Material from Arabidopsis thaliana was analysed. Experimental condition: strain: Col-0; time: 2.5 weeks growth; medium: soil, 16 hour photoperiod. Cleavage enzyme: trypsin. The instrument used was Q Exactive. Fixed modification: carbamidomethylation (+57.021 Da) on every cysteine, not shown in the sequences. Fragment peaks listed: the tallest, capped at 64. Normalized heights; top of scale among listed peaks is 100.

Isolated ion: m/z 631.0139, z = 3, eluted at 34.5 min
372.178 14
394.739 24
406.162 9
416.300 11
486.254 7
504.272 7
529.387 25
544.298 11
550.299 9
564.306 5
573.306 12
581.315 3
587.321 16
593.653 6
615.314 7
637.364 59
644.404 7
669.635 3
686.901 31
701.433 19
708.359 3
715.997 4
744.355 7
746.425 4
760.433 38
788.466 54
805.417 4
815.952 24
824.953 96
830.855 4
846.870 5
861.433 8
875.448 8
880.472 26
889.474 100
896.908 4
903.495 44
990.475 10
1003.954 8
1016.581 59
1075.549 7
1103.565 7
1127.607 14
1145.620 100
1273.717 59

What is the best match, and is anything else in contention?
IEEFVKELDSGDLKLR
Estimated probability: 0.99

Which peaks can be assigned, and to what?
889.47: y15 2+
1145.62: y10
824.95: y14 2+
637.36: y11 2+
1016.58: y9
1273.72: y11
788.47: y7
903.50: y8
760.43: y13 2+
686.90: y12 2+
880.47: y15-H2O 2+
529.39: y4
394.74: y7 2+
815.95: y14-H2O 2+
701.43: y6
372.18: b3
1127.61: y10-H2O
416.30: y3
406.16: int. EEF
875.45: b7
615.31: b11-H2O 2+
486.25: b8-NH3 2+
1103.57: b9
644.40: y5
564.31: y10-H2O 2+

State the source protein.
Protein ACTIVITY OF BC1 COMPLEX KINASE 7, chloroplastic (ABC1K7, B9DGY1), residues 604 to 619 (other genes whose proteins hold it: 1).